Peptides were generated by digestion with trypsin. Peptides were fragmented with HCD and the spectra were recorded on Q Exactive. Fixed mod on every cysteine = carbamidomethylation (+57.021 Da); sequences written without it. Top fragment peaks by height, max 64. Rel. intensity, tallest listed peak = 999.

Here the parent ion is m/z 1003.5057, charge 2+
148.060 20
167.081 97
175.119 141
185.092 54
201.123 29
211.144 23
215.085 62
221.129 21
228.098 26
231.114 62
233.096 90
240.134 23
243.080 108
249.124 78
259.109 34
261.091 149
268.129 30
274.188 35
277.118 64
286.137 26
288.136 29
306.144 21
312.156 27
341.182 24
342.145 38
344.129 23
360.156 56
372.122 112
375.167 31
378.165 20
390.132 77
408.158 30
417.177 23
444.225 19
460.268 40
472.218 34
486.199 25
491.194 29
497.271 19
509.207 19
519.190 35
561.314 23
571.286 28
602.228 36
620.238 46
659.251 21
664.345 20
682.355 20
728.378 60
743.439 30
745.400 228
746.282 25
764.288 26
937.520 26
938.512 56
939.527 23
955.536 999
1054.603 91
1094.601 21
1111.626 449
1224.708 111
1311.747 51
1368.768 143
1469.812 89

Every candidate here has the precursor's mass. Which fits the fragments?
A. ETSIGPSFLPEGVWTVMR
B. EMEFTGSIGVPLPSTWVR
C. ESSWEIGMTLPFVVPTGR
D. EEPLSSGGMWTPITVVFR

EMEFTGSIGVPLPSTWVR (B).

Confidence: 0.99
Fragment assignments: y1 = 175.12 | y2 = 274.19 | y3 = 460.27 | y4 = 561.31 | y6 = 745.40 | y8 = 955.54 | y9 = 1054.60 | y10 = 1111.63 | y11 = 1224.71 | y12 = 1311.75 | y13 = 1368.77 | y14 = 1469.81 | b2 = 261.09 | b3 = 390.13 | y6-NH3 = 728.38 | y8-H2O = 937.52 | y8-NH3 = 938.51 | y10-NH3 = 1094.60 | b2-H2O = 243.08 | b3-H2O = 372.12 | b4-H2O = 519.19 | b5-H2O = 620.24 | b7-H2O = 764.29 | a2 = 233.10 | internal PS-H2O = 167.08 | internal PS = 185.09 | internal SI = 201.12 | internal PL = 211.14 | internal FT-CO = 221.13 | internal FT-H2O = 231.11 | internal FT = 249.12 | internal EF-H2O = 259.11 | internal EF = 277.12 | internal TW = 288.14 | internal FTG = 306.14 | internal EFT-H2O = 360.16 | internal STW = 375.17 | internal EFT = 378.17 | internal MEF = 408.16 | internal PSTW = 472.22 | internal MEFT = 509.21 | internal PSTWV = 571.29 | internal PLPSTW = 682.36